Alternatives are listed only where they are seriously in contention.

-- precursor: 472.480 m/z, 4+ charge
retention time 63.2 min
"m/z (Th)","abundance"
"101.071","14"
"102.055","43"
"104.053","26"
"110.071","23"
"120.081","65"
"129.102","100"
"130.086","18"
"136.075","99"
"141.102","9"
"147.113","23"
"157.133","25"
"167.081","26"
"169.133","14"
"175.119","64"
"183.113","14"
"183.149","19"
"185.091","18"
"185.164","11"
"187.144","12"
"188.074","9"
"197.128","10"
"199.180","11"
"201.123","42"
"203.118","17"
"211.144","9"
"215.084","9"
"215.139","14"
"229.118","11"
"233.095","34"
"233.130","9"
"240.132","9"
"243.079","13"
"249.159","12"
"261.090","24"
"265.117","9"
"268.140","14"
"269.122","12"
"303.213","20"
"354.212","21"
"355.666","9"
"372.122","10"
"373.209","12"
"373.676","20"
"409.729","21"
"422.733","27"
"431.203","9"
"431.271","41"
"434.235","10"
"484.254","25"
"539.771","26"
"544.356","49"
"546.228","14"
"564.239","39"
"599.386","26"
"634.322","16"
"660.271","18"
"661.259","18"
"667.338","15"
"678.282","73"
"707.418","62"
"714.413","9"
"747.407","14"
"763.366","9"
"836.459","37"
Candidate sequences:
1. ERYDNLEMEYLQKR, probability 0.90
Bonds covered: 9 of 13; Source protein: Nuclear pore complex protein Nup133 (NUP133, Q8WUM0); Position in protein: 830-843; Measured neutral mass: 1885.891 Da; Order not shown by the fragments: E1-D4, L6-E7
Peaks accounted for:
175.119,y(1)
303.213,y(2)
431.271,y(3)
544.356,y(4)
707.418,y(5)
354.212,y(5)^2+
836.459,y(6)
484.254,y(7)^2+
564.239,b(4)
678.282,b(5)
409.729,y(6)-H2O^2+
539.771,y(8)-H2O^2+
268.140,b(2)-H2O
269.122,b(2)-NH3
431.203,b(3)-H2O
546.228,b(4)-H2O
660.271,b(5)-H2O
661.259,b(5)-NH3
102.055,a(1)
233.095,int. EM-CO
243.079,int. EM-H2O
261.090,int. EM
101.071,imm Q
104.053,imm M
136.075,imm Y

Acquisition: The sample analysed here came from Homo sapiens. The sample: material: peripheral blood mononuclear cells; treatment: untreated control; extract: nuclear proteins; method: Q Exactive LC-MS/MS. Digestion of the proteins employed trypsin. Fragmented by HCD.